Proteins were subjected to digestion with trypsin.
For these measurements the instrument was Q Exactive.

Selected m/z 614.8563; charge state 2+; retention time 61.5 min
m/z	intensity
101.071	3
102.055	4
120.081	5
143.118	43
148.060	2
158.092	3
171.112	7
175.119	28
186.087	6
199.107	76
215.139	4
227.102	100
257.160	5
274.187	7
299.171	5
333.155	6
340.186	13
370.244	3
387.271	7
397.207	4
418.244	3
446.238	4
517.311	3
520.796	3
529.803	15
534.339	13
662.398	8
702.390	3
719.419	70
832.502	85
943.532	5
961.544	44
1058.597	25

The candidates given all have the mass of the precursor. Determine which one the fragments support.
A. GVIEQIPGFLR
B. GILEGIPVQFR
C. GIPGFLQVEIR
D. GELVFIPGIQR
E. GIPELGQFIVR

E
Matched fragment ions of the b and y series: 1 for A, 4 for B, 5 for C, 1 for D and 12 for E.

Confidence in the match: very high
Matched peaks: 101.07 -> immonium Q | 102.06 -> immonium E | 120.08 -> immonium F | 143.12 -> a2+ | 158.09 -> y1-NH3+ | 171.11 -> b2+ | 175.12 -> y1+ | 186.09 -> internal GQ | 199.11 -> internal PE-CO | 227.10 -> internal PE | 257.16 -> y2-NH3+ | 274.19 -> y2+ | 299.17 -> internal LGQ | 333.16 -> internal GQF | 340.19 -> internal IPE | 370.24 -> y3-NH3+ | 387.27 -> y3+ | 397.21 -> b4+ | 446.24 -> internal LGQF | 517.31 -> y4-NH3+ | 520.80 -> y9-H2O++ | 529.80 -> y9++ | 534.34 -> y4+ | 662.40 -> y5+ | 702.39 -> y6-NH3+ | 719.42 -> y6+ | 832.50 -> y7+ | 943.53 -> y8-H2O+ | 961.54 -> y8+ | 1058.60 -> y9+